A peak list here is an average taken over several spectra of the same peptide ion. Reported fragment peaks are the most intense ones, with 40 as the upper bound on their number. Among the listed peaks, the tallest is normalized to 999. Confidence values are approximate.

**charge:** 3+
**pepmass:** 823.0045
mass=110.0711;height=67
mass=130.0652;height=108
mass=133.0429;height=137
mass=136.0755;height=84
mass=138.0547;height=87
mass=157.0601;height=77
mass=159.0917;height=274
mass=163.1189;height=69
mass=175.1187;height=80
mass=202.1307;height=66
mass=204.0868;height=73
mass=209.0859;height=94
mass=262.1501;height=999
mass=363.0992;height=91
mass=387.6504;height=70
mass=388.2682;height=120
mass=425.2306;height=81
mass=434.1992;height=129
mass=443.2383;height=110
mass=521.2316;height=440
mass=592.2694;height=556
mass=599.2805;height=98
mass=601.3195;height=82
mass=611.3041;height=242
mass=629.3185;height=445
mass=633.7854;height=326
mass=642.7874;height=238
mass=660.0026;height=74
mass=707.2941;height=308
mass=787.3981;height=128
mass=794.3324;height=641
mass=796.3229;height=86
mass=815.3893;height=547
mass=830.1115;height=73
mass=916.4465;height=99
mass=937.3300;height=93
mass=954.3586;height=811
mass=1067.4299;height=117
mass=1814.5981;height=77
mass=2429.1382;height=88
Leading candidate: [iTRAQ4plex]-GPGSWWTS[Phospho]TESLC[Carbamidomethyl]SDASGDSR (possible, 45%); alternatively [iTRAQ4plex]-GPGSWWTSTES[Phospho]LC[Carbamidomethyl]SDASGDSR (unlikely, 35%); alternatively [iTRAQ4plex]-GPGSWWTST[Phospho]ESLC[Carbamidomethyl]SDASGDSR (unlikely, 20%)
Protein: KN motif and ankyrin repeat domain-containing protein 2 (Kank2, Q8BX02)
Residues: 76-96
Matched peaks (top candidate): 133.0429 -> imm(C(cam)), 159.0917 -> imm(W), 175.1187 -> y1, 202.1307 -> b1, 209.0859 -> y4-NH3++, 262.1501 -> y2, 363.0992 -> int(C[Carbamidomethyl]SD), 425.2306 -> b4-H2O, 434.1992 -> y4, 443.2383 -> b4, 521.2316 -> y5, 592.2694 -> y6, 601.3195 -> a5, 611.3041 -> b5-H2O, 629.3185 -> b5, 707.2941 -> y7, 787.3981 -> a6, 794.3324 -> y8, 815.3893 -> b6, 916.4465 -> b7, 937.3300 -> y9-NH3, 954.3586 -> y9, 1067.4299 -> y10

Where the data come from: The sample under study is from Mus musculus. Fragmentation technique: HCD.